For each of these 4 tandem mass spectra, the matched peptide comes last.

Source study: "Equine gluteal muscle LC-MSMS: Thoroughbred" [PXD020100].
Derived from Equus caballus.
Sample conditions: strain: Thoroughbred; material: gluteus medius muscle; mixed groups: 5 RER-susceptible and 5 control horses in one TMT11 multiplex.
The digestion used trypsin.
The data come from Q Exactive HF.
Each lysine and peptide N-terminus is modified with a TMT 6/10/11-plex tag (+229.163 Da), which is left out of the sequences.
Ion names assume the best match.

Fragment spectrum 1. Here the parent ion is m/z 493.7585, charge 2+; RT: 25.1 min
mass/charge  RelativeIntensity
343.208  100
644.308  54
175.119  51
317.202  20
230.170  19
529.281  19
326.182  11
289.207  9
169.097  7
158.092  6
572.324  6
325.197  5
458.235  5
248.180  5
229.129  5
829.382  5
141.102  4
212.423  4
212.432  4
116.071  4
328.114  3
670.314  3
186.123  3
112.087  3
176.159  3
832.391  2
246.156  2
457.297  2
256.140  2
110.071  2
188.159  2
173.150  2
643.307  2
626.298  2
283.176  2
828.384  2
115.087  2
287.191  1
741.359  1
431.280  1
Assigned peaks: imm. R-NH3 = 112.087; internal PA-CO = 141.102; y_1-NH3 = 158.092; internal PA = 169.097; y_1 = 175.119; y_2-NH3 = 229.129; cleaved tag = 230.170; y_2 = 246.156; a_1 = 289.207; b_1 = 317.202; y_3-H2O = 325.197; y_3-NH3 = 326.182; internal PDD = 328.114; y_3 = 343.208; y_4 = 458.235; b_3 = 529.281; b_4-H2O = 626.298; b_4 = 644.308; y_6 = 670.314; b_5 = 741.359
Ranking:
#1 SPDDPAR (0.99)

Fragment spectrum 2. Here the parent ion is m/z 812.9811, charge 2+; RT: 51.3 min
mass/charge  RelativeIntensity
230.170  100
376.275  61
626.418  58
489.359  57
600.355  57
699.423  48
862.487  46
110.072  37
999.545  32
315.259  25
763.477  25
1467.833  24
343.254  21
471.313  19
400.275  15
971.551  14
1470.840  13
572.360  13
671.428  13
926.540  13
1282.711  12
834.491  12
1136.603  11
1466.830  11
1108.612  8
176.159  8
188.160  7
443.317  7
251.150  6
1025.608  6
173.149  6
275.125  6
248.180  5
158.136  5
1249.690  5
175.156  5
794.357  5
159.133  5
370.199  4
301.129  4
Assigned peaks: imm. H = 110.072; cleaved tag = 230.170; internal HL = 251.150; internal HH = 275.125; internal YH = 301.129; a_1 = 315.259; b_1 = 343.254; y_1 = 376.275; b_2 = 400.275; a_3 = 443.317; b_3 = 471.313; y_2 = 489.359; a_4 = 572.360; b_4 = 600.355; y_3 = 626.418; a_5 = 671.428; b_5 = 699.423; y_4 = 763.477; a_6 = 834.491; b_6 = 862.487; y_5 = 926.540; a_7 = 971.551; b_7 = 999.545; y_6 = 1025.608; a_8 = 1108.612; b_8 = 1136.603; b_9 = 1249.690; y_9 = 1282.711
Ranking:
#1 IGAEVYHHLK (0.99)

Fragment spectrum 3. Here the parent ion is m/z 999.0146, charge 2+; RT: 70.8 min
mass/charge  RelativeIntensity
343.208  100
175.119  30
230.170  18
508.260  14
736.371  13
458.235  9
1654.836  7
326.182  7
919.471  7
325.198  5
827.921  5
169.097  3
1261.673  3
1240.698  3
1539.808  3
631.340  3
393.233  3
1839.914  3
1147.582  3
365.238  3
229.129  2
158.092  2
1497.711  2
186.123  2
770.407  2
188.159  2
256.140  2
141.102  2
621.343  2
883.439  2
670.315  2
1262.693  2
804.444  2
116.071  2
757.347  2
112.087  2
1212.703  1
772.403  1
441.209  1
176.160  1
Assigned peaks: imm. R-NH3 = 112.087; internal PA-CO = 141.102; y_1-NH3 = 158.092; internal PA = 169.097; y_1 = 175.119; y_2-NH3 = 229.129; cleaved tag = 230.170; y_3-H2O = 325.198; y_3-NH3 = 326.182; y_3 = 343.208; a_1 = 365.238; b_1 = 393.233; y_4-NH3 = 441.209; y_4 = 458.235; b_2 = 508.260; b_3 = 621.343; y_9++ = 631.340; y_6 = 670.315; b_4 = 736.371; y_7 = 757.347; b_9++ = 770.407; b_10++ = 827.921; b_5 = 883.439; a_6 = 1212.703; b_6 = 1240.698; y_9 = 1261.673; b_9 = 1539.808; b_10 = 1654.836
Ranking:
#1 YDLDFKSPDDPAR (0.99)

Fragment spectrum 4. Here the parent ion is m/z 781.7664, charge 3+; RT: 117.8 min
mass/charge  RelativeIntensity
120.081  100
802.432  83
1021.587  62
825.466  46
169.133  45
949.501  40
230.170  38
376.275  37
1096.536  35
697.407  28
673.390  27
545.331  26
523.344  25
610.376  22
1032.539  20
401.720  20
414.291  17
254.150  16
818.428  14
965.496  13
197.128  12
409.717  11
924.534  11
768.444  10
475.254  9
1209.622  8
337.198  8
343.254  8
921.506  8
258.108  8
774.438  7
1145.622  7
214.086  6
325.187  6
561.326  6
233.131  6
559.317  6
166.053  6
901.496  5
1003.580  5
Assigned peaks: imm. F = 120.081; internal PV-CO = 169.133; internal PV = 197.128; cleaved tag = 230.170; internal PVG = 254.150; internal QE = 258.108; internal PVGA = 325.187; b_1 = 343.254; y_1 = 376.275; b_2 = 414.291; y_2 = 523.344; b_3 = 545.331; y_3 = 610.376; b_4 = 673.390; y_4 = 697.407; y_5 = 768.444; a_5 = 774.438; b_5 = 802.432; y_6 = 825.466; a_6 = 921.506; y_7 = 924.534; b_6 = 949.501; y_15++ = 965.496; y_8-H2O = 1003.580; y_8 = 1021.587; b_7-CH4SO = 1032.539; b_7 = 1096.536; b_8-CH4SO = 1145.622; b_8 = 1209.622
Ranking:
#1 LAMQEFM[Oxidation]ILPVGASSFK (0.99)